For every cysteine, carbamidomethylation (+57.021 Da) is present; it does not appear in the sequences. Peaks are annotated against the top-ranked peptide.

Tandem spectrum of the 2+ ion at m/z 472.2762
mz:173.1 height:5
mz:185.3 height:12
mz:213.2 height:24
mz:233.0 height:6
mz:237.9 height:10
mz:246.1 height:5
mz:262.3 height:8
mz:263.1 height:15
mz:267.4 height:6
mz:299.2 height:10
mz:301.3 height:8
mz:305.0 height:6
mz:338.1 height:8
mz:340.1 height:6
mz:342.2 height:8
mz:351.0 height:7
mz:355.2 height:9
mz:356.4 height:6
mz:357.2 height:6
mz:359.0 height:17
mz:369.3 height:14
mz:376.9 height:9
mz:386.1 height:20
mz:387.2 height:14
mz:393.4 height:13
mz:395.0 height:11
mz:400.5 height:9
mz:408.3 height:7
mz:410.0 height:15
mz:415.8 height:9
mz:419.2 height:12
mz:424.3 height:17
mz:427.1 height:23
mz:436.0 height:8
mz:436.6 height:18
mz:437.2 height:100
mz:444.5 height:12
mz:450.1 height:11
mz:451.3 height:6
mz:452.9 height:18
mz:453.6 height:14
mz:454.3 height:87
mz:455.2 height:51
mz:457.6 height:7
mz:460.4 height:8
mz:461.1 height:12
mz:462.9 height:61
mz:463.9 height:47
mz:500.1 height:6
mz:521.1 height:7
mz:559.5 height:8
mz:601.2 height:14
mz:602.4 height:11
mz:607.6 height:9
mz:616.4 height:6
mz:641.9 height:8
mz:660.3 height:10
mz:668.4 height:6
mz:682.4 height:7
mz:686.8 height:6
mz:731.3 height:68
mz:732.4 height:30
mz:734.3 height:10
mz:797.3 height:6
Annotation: b2 at 213.2, b3 at 342.2, y3-NH3 at 359.0, b4-H2O at 437.2, p-H2O^2 at 462.9, b6 at 682.4, y6 at 731.3, y6 iso1 at 732.4, b7 at 797.3
Proposed peptide: VLEILNDK
Confidence: very likely, 90%
PTMs: none
Formula: C42H74N10O14
Calculated mass: 942.5386 Da
Share of listed intensity explained: 31%
Source protein: Uncharacterized protein (KP509_10G019700, A0A8T2TVF2)
Protein's organism: Ceratopteris richardii
Precursor neutral mass: 942.538 Da

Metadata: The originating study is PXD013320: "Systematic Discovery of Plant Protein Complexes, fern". Biological source: Ceratopteris richardii. Sample conditions: run type: fraction series; material: frond extract; extract: native extract, size exclusion chromatography. Protein cleavage by trypsin. Run on Orbitrap Fusion. MS2 resolution: low (0.5 m/z tolerance).